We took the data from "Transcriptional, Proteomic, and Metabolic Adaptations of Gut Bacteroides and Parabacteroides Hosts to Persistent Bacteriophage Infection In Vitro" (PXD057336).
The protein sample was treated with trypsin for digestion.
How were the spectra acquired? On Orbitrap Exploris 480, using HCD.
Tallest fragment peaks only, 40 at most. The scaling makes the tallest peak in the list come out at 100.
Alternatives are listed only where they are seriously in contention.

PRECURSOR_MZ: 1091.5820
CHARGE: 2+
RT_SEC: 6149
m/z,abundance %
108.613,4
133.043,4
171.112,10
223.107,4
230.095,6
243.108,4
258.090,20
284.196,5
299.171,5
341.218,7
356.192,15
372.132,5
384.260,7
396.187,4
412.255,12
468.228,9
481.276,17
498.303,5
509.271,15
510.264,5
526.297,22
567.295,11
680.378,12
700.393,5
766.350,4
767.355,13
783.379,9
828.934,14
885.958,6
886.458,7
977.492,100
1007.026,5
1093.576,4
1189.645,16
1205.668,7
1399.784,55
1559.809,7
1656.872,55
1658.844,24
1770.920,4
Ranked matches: {"AVLGANPC[+57.0215]PIVIPIGAEESFK": "99%"}
Precursor mass error: -0.4 ppm
Bond coverage: 10 of 20
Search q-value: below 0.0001
Neutral mass: 2181.149 Da
Labelled peaks:
767.355 → y(7)
977.492 → y(9)
1189.645 → y(11)
1399.784 → y(13)
700.393 → y(13)++
1559.809 → y(14)
1656.872 → y(15)
828.934 → y(15)++
1770.920 → y(16)
885.958 → y(16)++
171.112 → b(2)
284.196 → b(3)
341.218 → b(4)
412.255 → b(5)
526.297 → b(6)
783.379 → b(8)
1205.668 → b(12)
509.271 → b(6)-NH3
766.350 → b(8)-NH3
384.260 → a(5)
498.303 → a(6)
230.095 → int(PC[+57.0215]-CO)
243.108 → int(GAN)
258.090 → int(PC[+57.0215])
356.192 → int(LGAN)
372.132 → int(NPC[+57.0215])
468.228 → int(PC[+57.0215]PI)
567.295 → int(PC[+57.0215]PIV)
680.378 → int(PC[+57.0215]PIVI)
133.043 → imm. C(cam)
886.458 → y(16)++ 13C